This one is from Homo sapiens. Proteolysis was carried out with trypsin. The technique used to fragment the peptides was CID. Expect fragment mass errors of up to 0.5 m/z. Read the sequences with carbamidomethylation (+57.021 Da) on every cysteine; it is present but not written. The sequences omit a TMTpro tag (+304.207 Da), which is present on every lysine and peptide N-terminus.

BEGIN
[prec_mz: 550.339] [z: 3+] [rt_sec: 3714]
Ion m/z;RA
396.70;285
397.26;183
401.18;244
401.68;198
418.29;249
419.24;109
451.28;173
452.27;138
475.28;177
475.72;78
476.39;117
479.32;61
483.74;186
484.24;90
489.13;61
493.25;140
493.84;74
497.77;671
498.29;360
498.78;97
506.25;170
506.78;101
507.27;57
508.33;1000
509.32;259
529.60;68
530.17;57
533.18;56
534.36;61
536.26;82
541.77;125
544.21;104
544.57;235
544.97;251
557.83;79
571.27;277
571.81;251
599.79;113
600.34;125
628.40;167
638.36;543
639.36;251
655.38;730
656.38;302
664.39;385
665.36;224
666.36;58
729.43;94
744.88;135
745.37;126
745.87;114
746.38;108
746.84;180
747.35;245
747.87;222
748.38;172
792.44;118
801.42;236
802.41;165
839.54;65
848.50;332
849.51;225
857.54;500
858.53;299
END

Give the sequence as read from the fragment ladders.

Converting the precursor at m/z 550.339 (3+) to neutral mass gives 1647.995 Da.

y series from the C-terminal end, starting value H2O + H+ (19.018):
y1 451.28: +432.26 = K(+304.21)
y2 508.33: +57.05 = G
y3 655.38: +147.05 = F
y4 792.44: +137.06 = H
From the end of the y ladder to the whole peptide (MH+): 856.56 = a gap (residues unknown)

b ladder, starting at 1.007 for a proton, read from the N-terminus:
b1 418.29: +417.28 = L/I with the terminal +304.21
b3 628.40: +210.11 = tentatively L/I + P, order unknown
b4 729.43: +101.03 = T
b5 857.54: +128.11 = Q

Sequence with mass gaps: L[210.11]TQHFGK. L = Leu or Ile.

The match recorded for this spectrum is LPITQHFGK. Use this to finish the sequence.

The gap of 210.11 is PI, calculated 210.137.
Total: 1647.996 Da calculated, 1647.995 Da from the precursor.

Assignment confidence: 99%
Ion assignments:
m/z 451.28: y1
m/z 508.33: y2
m/z 655.38: y3
m/z 792.44: y4
m/z 396.70: y4++
m/z 418.29: b1
m/z 628.40: b3
m/z 729.43: b4
m/z 857.54: b5
m/z 497.77: b6++
m/z 571.27: b7++
m/z 599.79: b8++
m/z 839.54: b5-H2O
m/z 544.57: precursor-H2O+++
m/z 509.32: y2 isotope
m/z 656.38: y3 isotope
m/z 858.53: b5 isotope